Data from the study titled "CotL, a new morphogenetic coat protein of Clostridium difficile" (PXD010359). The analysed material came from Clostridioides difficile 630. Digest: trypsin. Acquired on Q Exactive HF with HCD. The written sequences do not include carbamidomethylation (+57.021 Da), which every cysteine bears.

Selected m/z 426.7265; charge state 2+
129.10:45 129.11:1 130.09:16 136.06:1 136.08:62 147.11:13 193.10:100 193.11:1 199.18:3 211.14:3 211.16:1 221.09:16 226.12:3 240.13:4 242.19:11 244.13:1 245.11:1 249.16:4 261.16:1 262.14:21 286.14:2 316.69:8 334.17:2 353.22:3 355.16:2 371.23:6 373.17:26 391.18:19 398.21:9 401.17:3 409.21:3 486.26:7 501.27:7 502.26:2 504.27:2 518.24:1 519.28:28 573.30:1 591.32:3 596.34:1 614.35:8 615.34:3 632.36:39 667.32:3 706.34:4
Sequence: GYLKEDK
Match confidence: very strong, 99%
PTMs: none
Formula: C38H61N9O13
Monoisotopic mass: 851.4389 Da
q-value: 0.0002
From protein: Spore coat associated protein JA (CotJA) (CD630_05960, Q189D6)
Protein's organism: Clostridioides difficile
Precursor neutral mass: 851.438 Da
Residues the ladder does not order: none
Explained peaks:
129.10 45 y1-H2O
129.11 1 n/a
130.09 16 y1-NH3
136.06 1 n/a
136.08 62 imm Y
147.11 13 y1
193.10 100 a2
193.11 1 n/a
199.18 3 n/a
211.14 3 n/a
211.16 1 n/a
221.09 16 b2
226.12 3 n/a
240.13 4 n/a
242.19 11 internal LK
244.13 1 y2-H2O
245.11 1 y2-NH3
249.16 4 n/a
261.16 1 n/a
262.14 21 y2
286.14 2 n/a
316.69 8 y5++
334.17 2 b3
353.22 3 internal LKE-H2O
355.16 2 n/a
371.23 6 internal LKE
373.17 26 y3-H2O
391.18 19 y3
398.21 9 y6++
401.17 3 n/a
409.21 3 n/a
486.26 7 internal LKED
501.27 7 y4-H2O
502.26 2 n/a
504.27 2 n/a
518.24 1 n/a
519.28 28 y4
573.30 1 b5-H2O
591.32 3 b5
596.34 1 n/a
614.35 8 y5-H2O
615.34 3 y5-NH3
632.36 39 y5
667.32 3 n/a
706.34 4 b6